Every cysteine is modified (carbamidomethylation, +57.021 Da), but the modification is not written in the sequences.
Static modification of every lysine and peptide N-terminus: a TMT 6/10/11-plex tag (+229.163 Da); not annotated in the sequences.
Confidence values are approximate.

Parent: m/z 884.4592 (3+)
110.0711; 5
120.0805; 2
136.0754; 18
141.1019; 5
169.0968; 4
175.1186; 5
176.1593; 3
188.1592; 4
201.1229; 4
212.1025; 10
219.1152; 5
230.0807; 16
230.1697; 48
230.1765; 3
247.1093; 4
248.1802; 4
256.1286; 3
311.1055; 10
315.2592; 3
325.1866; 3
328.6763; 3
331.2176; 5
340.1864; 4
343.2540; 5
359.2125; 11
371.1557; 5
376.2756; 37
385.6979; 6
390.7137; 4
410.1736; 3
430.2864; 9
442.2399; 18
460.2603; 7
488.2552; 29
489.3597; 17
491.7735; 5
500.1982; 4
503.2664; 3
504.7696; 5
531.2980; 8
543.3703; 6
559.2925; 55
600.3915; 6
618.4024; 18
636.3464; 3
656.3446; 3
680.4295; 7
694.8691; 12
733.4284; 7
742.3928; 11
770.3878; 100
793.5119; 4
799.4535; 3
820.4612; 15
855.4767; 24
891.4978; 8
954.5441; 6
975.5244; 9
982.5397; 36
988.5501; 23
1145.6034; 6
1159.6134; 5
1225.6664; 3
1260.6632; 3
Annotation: imm(Y) at 136.0754; internal AP-CO at 141.1019; internal AP at 169.0968; internal VT at 201.1229; internal PN at 212.1025; internal M[+15.9949]V-CO at 219.1152; cleaved tag at 230.1697; internal M[+15.9949]V at 247.1093; internal PAS at 256.1286; internal YM[+15.9949] at 311.1055; internal PNL at 325.1866; a1 at 331.2176; b1 at 359.2125; internal PASD at 371.1557; y1 at 376.2756; internal VYM[+15.9949] at 410.1736; a2 at 460.2603; b2 at 488.2552; y2 at 489.3597; internal PASDE at 500.1982; a3 at 531.2980; b3 at 559.2925; y3-H2O at 600.3915; y3 at 618.4024; b4 at 656.3446; y4 at 733.4284; a5 at 742.3928; b5 at 770.3878; y5 at 820.4612; y6 at 891.4978; a7 at 954.5441; b7 at 982.5397; y7 at 988.5501; b8 at 1145.6034; y9 at 1159.6134; y10 at 1260.6632
Peptide call: EEAPNLVYM[+15.9949]VTGNPASDEIK (near certain, 99%)
Chemical formula: C110[13C]8H189N25[15N]2O39S
Calculated monoisotopic mass: 2650.3566 Da
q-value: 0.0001
Observed mass: 2650.356 Da

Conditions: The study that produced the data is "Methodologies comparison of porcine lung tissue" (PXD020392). The sample material stems from Sus scrofa domesticus. Sample conditions: material: lung tissue; tmt mix: control and hydrogen sulfide inhalation lung samples; fraction: fraction 4. The sample was digested using trypsin. Measured on Orbitrap Fusion Lumos (HCD).